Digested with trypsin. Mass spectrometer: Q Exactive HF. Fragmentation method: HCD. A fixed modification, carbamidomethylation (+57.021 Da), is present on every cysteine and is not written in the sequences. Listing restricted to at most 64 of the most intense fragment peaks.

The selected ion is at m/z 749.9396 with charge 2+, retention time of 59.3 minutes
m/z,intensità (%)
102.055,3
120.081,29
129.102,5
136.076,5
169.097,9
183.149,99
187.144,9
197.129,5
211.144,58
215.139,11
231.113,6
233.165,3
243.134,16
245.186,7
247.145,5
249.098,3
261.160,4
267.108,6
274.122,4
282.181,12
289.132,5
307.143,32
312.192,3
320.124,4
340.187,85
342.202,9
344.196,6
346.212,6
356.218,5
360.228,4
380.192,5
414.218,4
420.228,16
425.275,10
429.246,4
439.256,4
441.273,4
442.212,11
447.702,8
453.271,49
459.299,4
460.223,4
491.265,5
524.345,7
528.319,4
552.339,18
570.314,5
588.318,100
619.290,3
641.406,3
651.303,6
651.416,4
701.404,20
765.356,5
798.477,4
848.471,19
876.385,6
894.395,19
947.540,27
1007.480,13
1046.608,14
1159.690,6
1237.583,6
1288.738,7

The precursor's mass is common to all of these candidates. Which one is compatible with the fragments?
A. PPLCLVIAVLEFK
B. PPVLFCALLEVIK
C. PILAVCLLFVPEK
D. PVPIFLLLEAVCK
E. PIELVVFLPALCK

Option E, PIELVVFLPALCK.

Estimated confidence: 0.99
Annotation:
307.14 y2
420.23 y3
491.27 y4
588.32 y5
701.40 y6
848.47 y7
947.54 y8
1046.61 y9
1159.69 y10
1288.74 y11
211.14 b2
340.19 b3
453.27 b4
552.34 b5
798.48 b7
129.10 y1-H2O
289.13 y2-H2O
183.15 a2
312.19 a3
425.28 a4
524.35 a5
169.10 int(PA)
215.14 int(IE-CO)
233.17 int(FL-CO)
243.13 int(IE)
247.15 int(VF)
261.16 int(FL)
274.12 int(LC)
282.18 int(LPA)
342.20 int(ELV)
346.21 int(VVF)
356.22 int(IEL)
360.23 int(VFL)
441.27 int(ELVV)
442.21 int(PALC)
459.30 int(LVVF)
102.06 immonium E
120.08 immonium F